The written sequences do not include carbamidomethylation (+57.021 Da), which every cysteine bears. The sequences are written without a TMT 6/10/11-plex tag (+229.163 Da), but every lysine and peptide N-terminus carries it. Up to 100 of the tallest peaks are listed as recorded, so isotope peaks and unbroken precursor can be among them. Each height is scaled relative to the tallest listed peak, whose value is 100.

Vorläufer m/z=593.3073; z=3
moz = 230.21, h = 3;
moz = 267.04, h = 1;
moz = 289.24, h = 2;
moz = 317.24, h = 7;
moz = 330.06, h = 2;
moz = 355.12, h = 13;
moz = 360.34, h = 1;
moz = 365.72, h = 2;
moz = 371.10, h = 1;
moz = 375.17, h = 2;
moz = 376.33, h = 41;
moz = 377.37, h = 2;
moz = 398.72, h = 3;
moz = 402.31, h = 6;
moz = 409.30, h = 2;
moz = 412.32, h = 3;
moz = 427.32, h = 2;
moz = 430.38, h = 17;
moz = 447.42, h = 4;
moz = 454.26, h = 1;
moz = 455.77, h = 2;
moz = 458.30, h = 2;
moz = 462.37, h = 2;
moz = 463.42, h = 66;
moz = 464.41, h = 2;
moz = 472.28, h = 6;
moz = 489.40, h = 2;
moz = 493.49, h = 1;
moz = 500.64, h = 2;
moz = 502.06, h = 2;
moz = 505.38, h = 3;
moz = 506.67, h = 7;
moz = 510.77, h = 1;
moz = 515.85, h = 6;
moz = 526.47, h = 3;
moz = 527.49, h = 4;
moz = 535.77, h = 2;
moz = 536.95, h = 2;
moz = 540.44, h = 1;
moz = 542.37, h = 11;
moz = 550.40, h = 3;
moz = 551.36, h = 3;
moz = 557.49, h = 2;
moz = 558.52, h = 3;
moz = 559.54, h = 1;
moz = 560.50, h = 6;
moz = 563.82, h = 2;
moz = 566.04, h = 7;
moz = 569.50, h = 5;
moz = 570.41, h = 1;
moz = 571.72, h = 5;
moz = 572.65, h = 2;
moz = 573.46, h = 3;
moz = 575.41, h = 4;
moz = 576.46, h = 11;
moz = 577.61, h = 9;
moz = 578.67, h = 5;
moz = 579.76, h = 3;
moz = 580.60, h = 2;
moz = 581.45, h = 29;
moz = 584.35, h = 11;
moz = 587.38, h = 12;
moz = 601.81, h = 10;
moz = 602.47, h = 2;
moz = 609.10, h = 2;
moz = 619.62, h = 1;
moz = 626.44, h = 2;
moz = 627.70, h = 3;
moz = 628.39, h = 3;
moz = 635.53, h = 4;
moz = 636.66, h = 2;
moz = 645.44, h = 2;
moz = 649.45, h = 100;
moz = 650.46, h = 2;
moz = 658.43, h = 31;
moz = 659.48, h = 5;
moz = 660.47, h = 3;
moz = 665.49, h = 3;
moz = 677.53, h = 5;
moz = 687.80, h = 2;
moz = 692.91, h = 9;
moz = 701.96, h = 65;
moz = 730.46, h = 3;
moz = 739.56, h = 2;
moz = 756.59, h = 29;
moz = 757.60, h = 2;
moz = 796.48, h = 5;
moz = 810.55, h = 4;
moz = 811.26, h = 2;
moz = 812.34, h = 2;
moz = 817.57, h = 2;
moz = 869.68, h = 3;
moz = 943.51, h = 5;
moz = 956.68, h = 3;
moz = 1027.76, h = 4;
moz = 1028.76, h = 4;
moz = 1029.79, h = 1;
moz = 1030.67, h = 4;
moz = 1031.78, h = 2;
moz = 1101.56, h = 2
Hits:
  QCMM(ox)FSATLSK, 55%
  QCM(ox)MFSATLSK, 40%
The fragments leave the site open.
From protein: ATP-dependent RNA helicase DDX39A (DDX39A, O00148); Position in protein: 222-232; Taxon: Homo sapiens; Observed mass: 1776.900 Da
Assignments under the best match:
y1 376.33
y2 463.42
y3 576.46
y4 677.53
b4 796.48
b5 943.51
b5^2 472.28
b6 1030.67
b6^2 515.85
b7 1101.56
b8^2 601.81
b9^2 658.43
b10^2 701.96
b7-18^2 542.37
b10-18^2 692.91
b3 or b9-18^2 649.45
precursor-18^3 587.38
y1 M+1 377.37
y2 M+1 464.41
b6 M+1 1031.78

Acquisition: The sample is from Homo sapiens. Conditions of this sample: run type: fraction series; strain: Jurkat; material: cells; health: T-cell acute lymphoblastic leukemia cell line; time: 4 hours; tmt channels: vehicle (DMSO) x3, ALV1 1 µM, ALV2 1 µM; fraction: 17. The enzyme used for digestion was trypsin. Fragmentation by CID; spectra measured on Orbitrap Fusion Lumos. Expect fragment mass errors of up to 0.5 m/z.